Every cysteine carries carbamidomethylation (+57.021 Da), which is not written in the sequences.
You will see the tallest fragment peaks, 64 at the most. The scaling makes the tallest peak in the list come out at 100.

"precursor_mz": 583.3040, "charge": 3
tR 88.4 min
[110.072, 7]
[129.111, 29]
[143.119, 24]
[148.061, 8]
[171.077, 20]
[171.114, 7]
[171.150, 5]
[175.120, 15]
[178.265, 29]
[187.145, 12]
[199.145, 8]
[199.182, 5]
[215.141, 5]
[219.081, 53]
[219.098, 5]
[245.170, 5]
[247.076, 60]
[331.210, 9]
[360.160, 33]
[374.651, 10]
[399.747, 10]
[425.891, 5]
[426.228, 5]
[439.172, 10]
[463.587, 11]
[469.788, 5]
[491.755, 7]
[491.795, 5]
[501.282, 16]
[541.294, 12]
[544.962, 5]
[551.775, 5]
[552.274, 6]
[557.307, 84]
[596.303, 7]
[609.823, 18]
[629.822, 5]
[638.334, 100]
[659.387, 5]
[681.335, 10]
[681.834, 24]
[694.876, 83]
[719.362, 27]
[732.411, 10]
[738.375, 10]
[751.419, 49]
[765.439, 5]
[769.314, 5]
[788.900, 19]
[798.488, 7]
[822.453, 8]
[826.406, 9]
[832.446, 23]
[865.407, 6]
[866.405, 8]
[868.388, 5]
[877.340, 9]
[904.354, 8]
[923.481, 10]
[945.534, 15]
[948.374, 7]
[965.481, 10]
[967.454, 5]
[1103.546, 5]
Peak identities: 175.12 y1 +R, 331.21 y3 +GV, 557.31 y5 +PE, 826.41 y8 +PGD, 491.76 y9^2 +R, 541.29 y10^2 +V, 609.82 y11^2 +H, 638.33 y12^2 +G, 694.88 y13^2 +L, 463.59 y13^3, 751.42 y14^2 +L, 501.28 y14^3, 544.96 y15^3 +M, 247.08 b2 +DM, 360.16 b3 +L, 596.30 b11^2, 965.48 y9-NH3, 629.82 y12-NH3^2, 219.08 a2, 143.12 int LG-CO, 171.11 int LG, 110.07 Imm-H
Sequence: DMLLGHVRPGDPEGVR
Reliability: 99%
Mods: none; Calculated mass: 1746.8835 Da; Precursor mass error: +3.8 ppm; Matched intensity: 60%; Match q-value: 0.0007; Source protein: Nitrogen fixation protein (RHE_PD00259, Q8KLE6); Position in protein: 119-134; Precursor neutral mass: 1746.890 Da

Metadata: Species: Rhizobium etli CFN 42. Recorded for this sample: strain: CFN42; material: bacteroids from root nodules; setting: symbiosis with Phaseolus vulgaris; time: 18 days post-inoculation. Digested with trypsin. The spectra come from LTQ, and fragmentation was by HCD.